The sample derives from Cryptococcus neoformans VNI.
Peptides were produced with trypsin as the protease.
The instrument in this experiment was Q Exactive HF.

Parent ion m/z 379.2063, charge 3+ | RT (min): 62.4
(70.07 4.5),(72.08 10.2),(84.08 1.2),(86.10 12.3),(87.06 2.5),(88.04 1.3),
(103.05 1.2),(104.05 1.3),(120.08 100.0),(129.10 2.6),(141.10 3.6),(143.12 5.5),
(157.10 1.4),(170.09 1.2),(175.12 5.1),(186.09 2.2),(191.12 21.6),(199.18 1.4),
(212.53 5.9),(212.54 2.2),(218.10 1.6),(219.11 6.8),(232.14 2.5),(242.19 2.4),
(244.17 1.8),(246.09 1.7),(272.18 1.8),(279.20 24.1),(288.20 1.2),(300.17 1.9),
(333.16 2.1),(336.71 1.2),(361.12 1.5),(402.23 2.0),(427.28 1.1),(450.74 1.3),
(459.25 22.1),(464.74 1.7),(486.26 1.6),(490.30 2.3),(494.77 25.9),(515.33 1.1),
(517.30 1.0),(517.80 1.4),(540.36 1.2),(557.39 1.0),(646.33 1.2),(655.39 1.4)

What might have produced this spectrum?
FANMDIRLR
Reliability: 0.99

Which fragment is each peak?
{"175.12": "y1 +R", "288.20": "y2 +L", "557.39": "y4 +IR", "279.20": "y4++", "336.71": "y5++ +D", "402.23": "y6++ +M", "459.25": "y7++ +N", "494.77": "y8++ +A", "219.11": "b2 +FA", "333.16": "b3 +N", "427.28": "y3-NH3", "540.36": "y4-NH3", "655.39": "y5-NH3", "450.74": "y7-NH3++", "486.26": "y8-NH3++", "191.12": "a2", "186.09": "int(AN)", "218.10": "int(NM-CO)", "246.09": "int(NM)", "361.12": "int(NMD)", "86.10": "L/I immonium", "87.06": "N immonium", "88.04": "D immonium", "104.05": "M immonium", "120.08": "F immonium"}